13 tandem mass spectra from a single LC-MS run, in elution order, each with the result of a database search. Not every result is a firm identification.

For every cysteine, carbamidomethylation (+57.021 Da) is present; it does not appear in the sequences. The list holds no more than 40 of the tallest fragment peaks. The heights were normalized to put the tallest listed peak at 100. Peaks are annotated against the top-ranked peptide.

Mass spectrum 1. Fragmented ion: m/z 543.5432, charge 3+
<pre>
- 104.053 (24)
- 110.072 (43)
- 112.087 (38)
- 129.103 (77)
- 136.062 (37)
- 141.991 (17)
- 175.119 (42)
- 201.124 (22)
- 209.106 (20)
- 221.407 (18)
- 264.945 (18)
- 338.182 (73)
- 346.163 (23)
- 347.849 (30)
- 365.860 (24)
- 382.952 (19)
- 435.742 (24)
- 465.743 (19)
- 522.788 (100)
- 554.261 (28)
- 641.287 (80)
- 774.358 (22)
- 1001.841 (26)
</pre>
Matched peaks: imm(M) = 104.053, imm(H) = 110.072, imm(R-NH3) = 112.087, y1 = 175.119, b2 = 209.106, y2 = 338.182, b3 = 346.163, y4 = 554.261, y5 = 641.287
ID: AHHS(+79.97)SQEMSSEYR 50% or AHHSS(+79.97)QEMSSEYR 45%
Protein: Ethanolamine-phosphate cytidylyltransferase (PCYT2, Q99447)

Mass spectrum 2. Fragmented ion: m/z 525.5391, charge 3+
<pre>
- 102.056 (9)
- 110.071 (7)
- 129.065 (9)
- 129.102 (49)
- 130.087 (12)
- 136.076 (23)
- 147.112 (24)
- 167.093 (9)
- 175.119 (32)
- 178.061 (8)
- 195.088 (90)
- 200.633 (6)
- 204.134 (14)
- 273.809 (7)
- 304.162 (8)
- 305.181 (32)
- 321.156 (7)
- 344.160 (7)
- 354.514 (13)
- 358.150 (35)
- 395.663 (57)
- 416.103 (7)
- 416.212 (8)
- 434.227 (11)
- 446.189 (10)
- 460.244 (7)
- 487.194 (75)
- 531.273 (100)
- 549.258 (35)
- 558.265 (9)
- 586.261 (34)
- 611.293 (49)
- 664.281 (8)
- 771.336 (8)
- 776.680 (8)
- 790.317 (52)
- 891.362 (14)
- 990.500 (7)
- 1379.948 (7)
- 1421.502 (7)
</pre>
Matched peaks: imm(E) = 102.056, imm(H) = 110.071, y1-H2O = 129.102, y1-NH3 = 130.087, imm(Y) = 136.076, y1 = 147.112, a2 = 167.093, b2 = 195.088, y2 = 204.134, y3 = 305.181, b6++ = 344.160, b3 = 358.150, y8-H3PO4++ = 395.663, y4-H2O = 416.212, y4 = 434.227, y9-H3PO4++ = 446.189, b4 = 487.194, y5 = 549.258, a5 = 558.265, b5 = 586.261, y6 = 664.281, y8-H3PO4 = 790.317, y9-H3PO4 = 891.362
ID: GHYEVTGS(+79.97)DDETGK 98%
Elemental formula: C61H92N17O30P
Monoisotopic mass: 1573.5934 Da
Mass error: +1.3 ppm
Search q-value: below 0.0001
Protein: Neuroblast differentiation-associated protein AHNAK (AHNAK, Q09666)

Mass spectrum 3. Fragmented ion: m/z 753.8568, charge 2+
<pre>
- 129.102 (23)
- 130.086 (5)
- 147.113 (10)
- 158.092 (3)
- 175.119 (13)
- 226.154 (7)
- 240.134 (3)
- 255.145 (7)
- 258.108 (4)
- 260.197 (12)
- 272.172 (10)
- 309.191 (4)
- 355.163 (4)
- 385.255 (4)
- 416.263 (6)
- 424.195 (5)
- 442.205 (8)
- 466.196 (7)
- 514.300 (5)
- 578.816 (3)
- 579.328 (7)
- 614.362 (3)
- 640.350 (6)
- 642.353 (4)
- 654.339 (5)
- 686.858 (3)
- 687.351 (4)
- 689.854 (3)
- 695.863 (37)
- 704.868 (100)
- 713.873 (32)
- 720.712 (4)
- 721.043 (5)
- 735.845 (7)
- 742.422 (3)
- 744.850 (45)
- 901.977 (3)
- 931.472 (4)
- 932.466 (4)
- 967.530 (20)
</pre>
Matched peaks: y1-NH3 = 158.092, y1 = 175.119, y2-NH3 = 255.145, y2 = 272.172, y3 = 385.255, b4-H3PO4 = 442.205, y6 = 614.362, y12-H3PO4++ = 640.350, parent-H3PO4++ = 704.868, y7 = 742.422, parent-H2O++ = 744.850, y9 = 967.530
ID: ESRS(+79.97)PQQSAALPR 95% or ES(+79.97)RSPQQSAALPR 5%
Elemental formula: C58H100N21O24P
Monoisotopic mass: 1505.6988 Da
Mass error: +0.2 ppm
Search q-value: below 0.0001
Protein: Condensin-2 complex subunit H2 (NCAPH2, Q6IBW4)

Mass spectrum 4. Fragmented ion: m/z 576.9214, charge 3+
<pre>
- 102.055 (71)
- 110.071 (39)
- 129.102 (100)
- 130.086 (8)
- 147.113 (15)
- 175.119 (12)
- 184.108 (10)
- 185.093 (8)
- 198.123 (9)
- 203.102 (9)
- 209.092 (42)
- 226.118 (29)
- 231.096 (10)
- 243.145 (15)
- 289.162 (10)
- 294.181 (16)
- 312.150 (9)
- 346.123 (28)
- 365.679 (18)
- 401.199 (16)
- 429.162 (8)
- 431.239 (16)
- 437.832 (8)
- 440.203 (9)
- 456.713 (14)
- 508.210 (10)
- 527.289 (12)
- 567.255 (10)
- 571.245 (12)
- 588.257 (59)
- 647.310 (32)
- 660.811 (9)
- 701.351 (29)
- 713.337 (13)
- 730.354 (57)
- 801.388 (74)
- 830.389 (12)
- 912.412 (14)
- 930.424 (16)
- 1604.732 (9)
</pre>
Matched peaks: imm(E) = 102.055, imm(H) = 110.071, y1-H2O = 129.102, y1-NH3 = 130.086, y1 = 147.113, internal-TE-CO = 203.102, b2-NH3 = 226.118, internal-TE = 231.096, b2 = 243.145, y2 = 294.181, internal-TED = 346.123, y6-H3PO4++ = 365.679, y7-H3PO4++ = 401.199, y3 = 431.239, y9++ = 571.245, b5 = 588.257, y5 = 647.310, b6 = 701.351, y6-H3PO4 = 730.354, y7-H3PO4 = 801.388, b7 = 830.389, y8-H3PO4 = 930.424
ID: NKTEDLEAT(+79.97)SEHFK 90% or NKTEDLEATS(+79.97)EHFK 10%
Elemental formula: C70H110N19O30P
Monoisotopic mass: 1727.7404 Da
Mass error: +1.2 ppm
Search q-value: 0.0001
Protein: Vesicle-associated membrane protein 8 (VAMP8, Q9BV40)

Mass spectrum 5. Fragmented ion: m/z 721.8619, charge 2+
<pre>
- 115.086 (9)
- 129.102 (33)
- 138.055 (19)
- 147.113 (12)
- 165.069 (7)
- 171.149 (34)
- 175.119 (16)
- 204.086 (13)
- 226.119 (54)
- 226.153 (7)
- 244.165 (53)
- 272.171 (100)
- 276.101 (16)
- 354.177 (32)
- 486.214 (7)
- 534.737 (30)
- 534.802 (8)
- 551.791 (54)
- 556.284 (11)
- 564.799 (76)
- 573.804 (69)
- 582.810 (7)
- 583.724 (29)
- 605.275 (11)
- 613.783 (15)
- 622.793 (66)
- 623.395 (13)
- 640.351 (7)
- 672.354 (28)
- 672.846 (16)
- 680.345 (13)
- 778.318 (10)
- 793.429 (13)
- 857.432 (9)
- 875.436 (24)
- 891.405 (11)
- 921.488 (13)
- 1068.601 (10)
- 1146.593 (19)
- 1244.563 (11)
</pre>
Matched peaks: a2 = 171.149, y1 = 175.119, y2 = 272.171, internal-PQQ = 354.177, y10-H3PO4++ = 573.804, y10-H2O++ = 613.783, y10++ = 622.793, y6-H3PO4 = 680.345, y6 = 778.318, y7-H3PO4 = 793.429, y7 = 891.405, y8-H3PO4 = 921.488, y10-H3PO4 = 1146.593, y10 = 1244.563
ID: VVPQQITHTS(+79.97)PR 80% or VVPQQIT(+79.97)HTSPR 10% or VVPQQITHT(+79.97)SPR 5%
Protein: Histone deacetylase complex subunit SAP130 (SAP130, Q9H0E3)

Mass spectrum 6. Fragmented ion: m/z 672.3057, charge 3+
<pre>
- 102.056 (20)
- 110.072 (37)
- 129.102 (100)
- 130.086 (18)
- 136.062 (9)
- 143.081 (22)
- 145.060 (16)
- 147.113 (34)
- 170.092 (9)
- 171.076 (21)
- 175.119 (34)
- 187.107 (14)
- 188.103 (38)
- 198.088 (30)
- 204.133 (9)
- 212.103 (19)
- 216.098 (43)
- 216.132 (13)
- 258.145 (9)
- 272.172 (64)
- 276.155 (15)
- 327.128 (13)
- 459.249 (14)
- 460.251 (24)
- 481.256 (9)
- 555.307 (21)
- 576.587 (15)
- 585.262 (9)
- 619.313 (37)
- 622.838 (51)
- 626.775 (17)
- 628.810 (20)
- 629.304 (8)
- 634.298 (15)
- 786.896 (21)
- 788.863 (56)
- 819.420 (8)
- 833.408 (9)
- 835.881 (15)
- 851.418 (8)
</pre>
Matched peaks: imm(E) = 102.056, y1-H2O = 129.102, y1-NH3 = 130.086, y1 = 147.113, a2 = 188.103, b2-H2O = 198.088, b2 = 216.098, y2-H2O = 258.145, y2 = 276.155, b3-H2O = 327.128, y8++ = 481.256, y5 = 619.313, y11-H3PO4++ = 628.810, y14-H3PO4++ = 786.896, y7 = 833.408, y14++ = 835.881, y15-H3PO4++ = 851.418
ID: NTETSKS(+79.97)PEKDVPM(+15.99)VEK 98%
Elemental formula: C80H136N21O35PS
Monoisotopic mass: 2013.8966 Da
Mass error: -0.7 ppm
Protein: AP-3 complex subunit delta-1 (AP3D1, O14617)

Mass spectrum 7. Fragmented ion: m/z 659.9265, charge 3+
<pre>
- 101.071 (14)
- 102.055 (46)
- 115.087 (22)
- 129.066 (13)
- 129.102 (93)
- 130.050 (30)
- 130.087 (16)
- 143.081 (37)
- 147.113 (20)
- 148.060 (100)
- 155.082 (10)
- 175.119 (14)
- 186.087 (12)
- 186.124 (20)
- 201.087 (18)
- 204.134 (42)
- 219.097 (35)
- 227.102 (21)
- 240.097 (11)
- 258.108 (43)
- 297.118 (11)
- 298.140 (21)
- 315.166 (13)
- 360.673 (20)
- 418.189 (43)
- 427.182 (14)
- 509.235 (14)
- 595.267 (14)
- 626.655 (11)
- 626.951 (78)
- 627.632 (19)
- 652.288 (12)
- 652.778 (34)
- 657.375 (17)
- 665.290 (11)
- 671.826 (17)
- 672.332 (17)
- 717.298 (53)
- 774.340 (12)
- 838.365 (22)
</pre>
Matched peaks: imm(Q) = 101.071, imm(E) = 102.055, a2 = 115.087, y1-H2O = 130.050, b2 = 143.081, y1 = 148.060, internal-GGA = 186.087, y2-H2O = 201.087, y2 = 219.097, b3-H2O = 240.097, b3 = 258.108, internal-PAE = 298.140, internal-PEAE = 427.182, internal-PPAEN = 509.235, b7 = 652.288
ID: AADPPAENSS(+79.97)APEAEQGGAE 60% or AADPPAENS(+79.97)SAPEAEQGGAE 30%
Protein: Y-box-binding protein 1 (YBX1, P67809)

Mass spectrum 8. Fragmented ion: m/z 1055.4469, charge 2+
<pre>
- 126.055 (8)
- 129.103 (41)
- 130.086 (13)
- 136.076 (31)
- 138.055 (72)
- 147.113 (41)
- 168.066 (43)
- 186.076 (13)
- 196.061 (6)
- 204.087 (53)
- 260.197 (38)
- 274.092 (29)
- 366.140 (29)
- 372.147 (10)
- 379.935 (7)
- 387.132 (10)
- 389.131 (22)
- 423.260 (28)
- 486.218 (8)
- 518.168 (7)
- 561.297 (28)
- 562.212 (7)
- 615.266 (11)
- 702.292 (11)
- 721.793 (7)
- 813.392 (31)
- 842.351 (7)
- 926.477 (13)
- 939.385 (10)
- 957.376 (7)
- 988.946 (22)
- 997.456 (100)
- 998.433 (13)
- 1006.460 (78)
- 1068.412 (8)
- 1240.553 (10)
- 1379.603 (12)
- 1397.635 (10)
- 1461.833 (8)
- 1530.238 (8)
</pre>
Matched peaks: y1-H2O = 129.103, y1-NH3 = 130.086, imm(Y) = 136.076, y1 = 147.113, y2 = 260.197, internal-NQE = 372.147, y3 = 423.260, b4 = 486.218, b5 = 615.266, b6 = 702.292, y7 = 813.392, y8 = 926.477, b9-H3PO4 = 957.376, parent-H3PO4++ = 1006.460, y13-H3PO4 = 1397.635
ID: KDNQESS(+79.97)DAELSSSEYIK 75% or KDNQES(+79.97)SDAELSSSEYIK 15%
Protein: Chromosome alignment-maintaining phosphoprotein 1 (CHAMP1, Q96JM3)

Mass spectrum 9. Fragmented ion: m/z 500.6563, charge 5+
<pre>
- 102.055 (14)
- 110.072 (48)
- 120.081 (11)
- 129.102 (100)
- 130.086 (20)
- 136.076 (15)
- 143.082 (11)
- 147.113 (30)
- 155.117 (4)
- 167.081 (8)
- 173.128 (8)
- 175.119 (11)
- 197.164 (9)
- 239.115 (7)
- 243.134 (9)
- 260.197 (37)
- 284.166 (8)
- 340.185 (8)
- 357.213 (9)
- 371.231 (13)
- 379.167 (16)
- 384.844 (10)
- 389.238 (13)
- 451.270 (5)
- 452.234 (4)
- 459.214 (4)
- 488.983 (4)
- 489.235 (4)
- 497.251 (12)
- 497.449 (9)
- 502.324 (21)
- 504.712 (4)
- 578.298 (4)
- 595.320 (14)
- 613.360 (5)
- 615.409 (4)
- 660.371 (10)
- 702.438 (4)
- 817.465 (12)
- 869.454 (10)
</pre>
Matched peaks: imm(E) = 102.055, imm(H) = 110.072, y1-H2O = 129.102, y1-NH3 = 130.086, y1 = 147.113, internal-TH = 239.115, internal-IE = 243.134, y2 = 260.197, b3-NH3 = 340.185, b3 = 357.213, y3-H2O = 371.231, y3 = 389.238, parent-NH3^5 = 497.251, parent-NH3^5 isotope = 497.449, y4 = 502.324, b5-NH3 = 578.298, b5 = 595.320, y5 = 615.409, y12++ = 660.371, y6 = 702.438, y7 = 817.465
ID: KIDTHPS(+79.97)PSHSSTVKDSLIELK 65% or KIDTHPSPS(+79.97)HSSTVKDSLIELK 15% or another sequence or form 20%

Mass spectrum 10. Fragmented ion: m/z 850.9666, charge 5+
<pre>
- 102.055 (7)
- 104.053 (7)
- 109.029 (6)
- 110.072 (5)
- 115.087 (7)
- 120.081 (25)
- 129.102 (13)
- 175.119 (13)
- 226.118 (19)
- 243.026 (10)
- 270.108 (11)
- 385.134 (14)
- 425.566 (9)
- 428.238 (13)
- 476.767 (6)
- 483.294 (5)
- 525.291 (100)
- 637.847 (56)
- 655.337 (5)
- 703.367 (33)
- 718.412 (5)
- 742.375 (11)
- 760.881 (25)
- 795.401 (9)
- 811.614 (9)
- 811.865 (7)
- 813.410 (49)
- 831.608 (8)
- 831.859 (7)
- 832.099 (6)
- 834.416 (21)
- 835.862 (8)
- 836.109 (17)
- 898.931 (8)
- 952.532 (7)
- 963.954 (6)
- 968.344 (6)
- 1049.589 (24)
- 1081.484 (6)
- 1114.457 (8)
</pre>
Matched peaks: imm(E) = 102.055, imm(M) = 104.053, imm(H) = 110.072, imm(F) = 120.081, y1 = 175.119, internal-PQ = 226.118, internal-PGD = 270.108, internal-PGDD = 385.134, y11+++ = 425.566, y7++ = 428.238, y8++ = 476.767, y9++ = 525.291, y11++ = 637.847, b7 = 655.337, y12++ = 703.367, y6 = 718.412, b8 = 742.375, y13++ = 760.881, b9-H2O = 795.401, b9 = 813.410, y14++ = 834.416, y15++ = 898.931, y8 = 952.532, y28+++ = 1114.457
ID: GSGEKPVSAPGDDTES(+79.97)LHS(+79.97)QGEEEFDMPQPPHGHVLHR 40% or GSGEKPVSAPGDDT(+79.97)ESLHS(+79.97)QGEEEFDMPQPPHGHVLHR 25% or GSGEKPVSAPGDDT(+79.97)ES(+79.97)LHSQGEEEFDMPQPPHGHVLHR 20%
Protein: TP53-binding protein 1 (TP53BP1, Q12888)

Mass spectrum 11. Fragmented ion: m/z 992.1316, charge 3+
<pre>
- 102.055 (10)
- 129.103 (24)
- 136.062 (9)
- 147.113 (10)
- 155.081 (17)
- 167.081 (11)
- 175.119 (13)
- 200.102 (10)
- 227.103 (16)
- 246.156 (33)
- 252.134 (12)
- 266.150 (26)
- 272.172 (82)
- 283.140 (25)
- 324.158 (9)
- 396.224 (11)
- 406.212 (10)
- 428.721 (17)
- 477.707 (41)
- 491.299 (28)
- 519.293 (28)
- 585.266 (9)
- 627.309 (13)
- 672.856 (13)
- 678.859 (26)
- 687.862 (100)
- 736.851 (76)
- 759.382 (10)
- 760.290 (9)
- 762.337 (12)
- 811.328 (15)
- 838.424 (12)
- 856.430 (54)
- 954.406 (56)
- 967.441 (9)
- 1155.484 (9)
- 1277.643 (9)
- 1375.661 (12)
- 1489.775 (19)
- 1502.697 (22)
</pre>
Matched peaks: imm(E) = 102.055, internal-GP = 155.081, y1 = 175.119, internal-PE = 227.103, internal-PPG = 252.134, internal-PPA = 266.150, y2 = 272.172, internal-PPGPG = 406.212, y8-H3PO4++ = 428.721, y8++ = 477.707, internal-PPGPGI = 519.293, y14-H3PO4++ = 687.862, y14++ = 736.851, y7-H3PO4 = 759.382, y8-H3PO4 = 856.430, y8 = 954.406, b14 = 1502.697
ID: MKETIQGTGSWGPEPPGPGIPPAYSS(+79.97)PR 80% or MKETIQGTGSWGPEPPGPGIPPAYS(+79.97)SPR 10%
Protein: Sentrin-specific protease 3 (SENP3, Q9H4L4)

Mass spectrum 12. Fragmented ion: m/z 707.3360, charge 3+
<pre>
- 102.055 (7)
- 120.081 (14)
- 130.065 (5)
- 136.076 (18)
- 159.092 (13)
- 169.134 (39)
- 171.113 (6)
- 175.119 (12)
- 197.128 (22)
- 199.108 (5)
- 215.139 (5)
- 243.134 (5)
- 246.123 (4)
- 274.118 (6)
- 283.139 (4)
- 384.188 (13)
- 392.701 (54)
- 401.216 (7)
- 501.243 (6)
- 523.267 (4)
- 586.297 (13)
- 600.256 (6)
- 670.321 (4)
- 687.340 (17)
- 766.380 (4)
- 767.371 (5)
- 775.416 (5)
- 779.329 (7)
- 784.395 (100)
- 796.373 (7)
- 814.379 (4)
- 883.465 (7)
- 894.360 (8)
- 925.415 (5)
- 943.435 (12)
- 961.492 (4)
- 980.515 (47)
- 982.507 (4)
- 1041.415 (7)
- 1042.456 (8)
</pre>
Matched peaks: imm(E) = 102.055, imm(W) = 159.092, internal-VP-CO = 169.134, internal-PT-CO = 171.113, y1 = 175.119, internal-VP = 197.128, internal-PT = 199.108, internal-TL = 215.139, internal-LE = 243.134, a2 = 246.123, b2 = 274.118, internal-GQP = 283.139, y3-NH3 = 384.188, y7++ = 392.701, y3 = 401.216, y5 = 586.297, b5-H3PO4 = 600.256, y6-NH3 = 670.321, y6 = 687.340, y7-H2O = 766.380, y7-NH3 = 767.371, y7 = 784.395, b7-H3PO4 = 814.379, y8 = 883.465, b7-H2O = 894.360, b8-H3PO4 = 943.435, y9 = 980.515, b8 = 1041.415
ID: SWS(+79.97)WATLEVPVPTGQPER 80% or S(+79.97)WSWATLEVPVPTGQPER 10% or SWSWAT(+79.97)LEVPVPTGQPER 5%
Protein: Phosphatidate phosphatase LPIN3 (LPIN3, Q9BQK8)

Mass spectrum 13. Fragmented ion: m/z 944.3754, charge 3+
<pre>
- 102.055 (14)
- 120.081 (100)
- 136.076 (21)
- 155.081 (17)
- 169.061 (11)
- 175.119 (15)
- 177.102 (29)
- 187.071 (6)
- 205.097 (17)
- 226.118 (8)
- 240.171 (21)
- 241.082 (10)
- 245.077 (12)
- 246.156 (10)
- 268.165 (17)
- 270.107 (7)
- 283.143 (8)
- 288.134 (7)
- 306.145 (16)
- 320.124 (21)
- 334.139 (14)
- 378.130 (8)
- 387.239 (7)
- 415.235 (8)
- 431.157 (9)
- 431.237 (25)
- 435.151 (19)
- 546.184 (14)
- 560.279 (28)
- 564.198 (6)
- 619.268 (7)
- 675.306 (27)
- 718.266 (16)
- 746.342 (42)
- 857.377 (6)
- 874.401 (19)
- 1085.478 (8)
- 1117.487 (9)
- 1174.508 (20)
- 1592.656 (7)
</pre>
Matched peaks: a1 = 102.055, imm(F) = 120.081, imm(Y) = 136.076, internal-PG = 155.081, b2-H2O = 169.061, y1 = 175.119, internal-GF-CO = 177.102, b2 = 187.071, internal-GF = 205.097, internal-DE = 245.077, y2 = 246.156, internal-PGI = 268.165, internal-DPG = 270.107, a3 = 306.145, internal-GFD = 320.124, b3 = 334.139, internal-FDD = 378.130, internal-PGIF = 415.235, b4-H2O = 431.157, y4 = 431.237, internal-GFDD = 435.151, b5-H2O = 546.184, y5 = 560.279, b5 = 564.198, y6 = 675.306, b7 = 718.266, y7 = 746.342, y8-NH3 = 857.377, y8 = 874.401, y21-H3PO4++ = 1085.478, y11 = 1117.487, y12 = 1174.508, y16-H3PO4 = 1592.656
ID: (+42.01)-SGFDDPGIFYSDS(+79.97)FGGDAQADEGQAR 50% or (+42.01)-SGFDDPGIFYS(+79.97)DSFGGDAQADEGQAR 45%
Protein: DNA replication licensing factor MCM5 (MCM5, P33992)

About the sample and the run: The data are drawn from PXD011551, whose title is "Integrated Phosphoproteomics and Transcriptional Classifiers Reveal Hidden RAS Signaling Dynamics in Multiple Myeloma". Sample from Homo sapiens. Phosphoproteomics of human multiple myeloma cell lines to study RAS-related signaling. Here two lines, MM.1S and AMO-1, are profiled in three biological replicates each, label-free. Sample conditions: health: multiple myeloma; strain: AMO-1; extract: phosphopeptide enrichment (Fe3+-IMAC). Proteins were proteolysed with trypsin. The instrument in this experiment was Q Exactive Plus; ions were fragmented by HCD.